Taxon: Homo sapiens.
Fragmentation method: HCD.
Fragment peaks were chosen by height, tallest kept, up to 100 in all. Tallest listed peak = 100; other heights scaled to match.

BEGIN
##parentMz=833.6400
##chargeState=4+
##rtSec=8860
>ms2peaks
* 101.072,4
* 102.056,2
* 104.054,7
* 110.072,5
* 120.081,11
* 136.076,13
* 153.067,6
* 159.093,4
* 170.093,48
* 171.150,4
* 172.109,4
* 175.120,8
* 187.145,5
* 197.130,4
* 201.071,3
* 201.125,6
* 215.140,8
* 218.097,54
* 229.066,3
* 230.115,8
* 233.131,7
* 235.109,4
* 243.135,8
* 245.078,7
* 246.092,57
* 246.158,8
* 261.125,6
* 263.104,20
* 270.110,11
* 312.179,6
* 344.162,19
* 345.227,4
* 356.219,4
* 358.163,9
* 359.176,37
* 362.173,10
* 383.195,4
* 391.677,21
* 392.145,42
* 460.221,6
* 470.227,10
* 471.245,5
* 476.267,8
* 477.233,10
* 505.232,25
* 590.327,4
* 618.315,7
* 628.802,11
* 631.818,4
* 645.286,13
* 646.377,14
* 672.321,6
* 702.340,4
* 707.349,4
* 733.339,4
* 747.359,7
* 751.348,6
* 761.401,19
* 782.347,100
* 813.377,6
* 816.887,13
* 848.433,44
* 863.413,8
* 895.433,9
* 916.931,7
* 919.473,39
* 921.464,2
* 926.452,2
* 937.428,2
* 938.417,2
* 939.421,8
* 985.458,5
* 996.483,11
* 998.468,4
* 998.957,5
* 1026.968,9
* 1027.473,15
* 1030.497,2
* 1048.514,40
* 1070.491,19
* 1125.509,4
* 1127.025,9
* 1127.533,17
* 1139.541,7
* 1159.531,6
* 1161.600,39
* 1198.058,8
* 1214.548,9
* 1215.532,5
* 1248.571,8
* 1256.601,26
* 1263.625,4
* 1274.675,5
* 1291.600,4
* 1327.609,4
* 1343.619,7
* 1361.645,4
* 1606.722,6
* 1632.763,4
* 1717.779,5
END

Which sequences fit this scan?
NMITQYWPDRETAPGDISPYTIPEEDRH (prob. 0.99)

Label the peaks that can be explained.
- 101.072: imm Q
- 102.056: imm E
- 104.054: imm M
- 110.072: imm H
- 136.076: imm Y
- 159.093: imm W
- 218.097: a2
- 229.066: b2-NH3
- 246.092: b2
- 270.110: int PGD
- 312.179: y2
- 344.162: int PYT-H2O
- 359.176: b3
- 362.173: int PYT
- 383.195: int PGDI
- 391.677: y6++
- 460.221: b4
- 470.227: int PGDIS
- 628.802: y10++
- 672.321: y11++
- 733.339: b6-H2O
- 751.348: b6
- 782.347: y6
- 863.413: y15++
- 895.433: y7
- 937.428: b7
- 938.417: b16++
- 996.483: y8
- 1159.531: y9
- 1198.058: y21++
- 1256.601: y10
- 1343.619: y11
- 1606.722: b13

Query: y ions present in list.
y2, y6, y7, y8, y9, y10, y11, y15 and y21.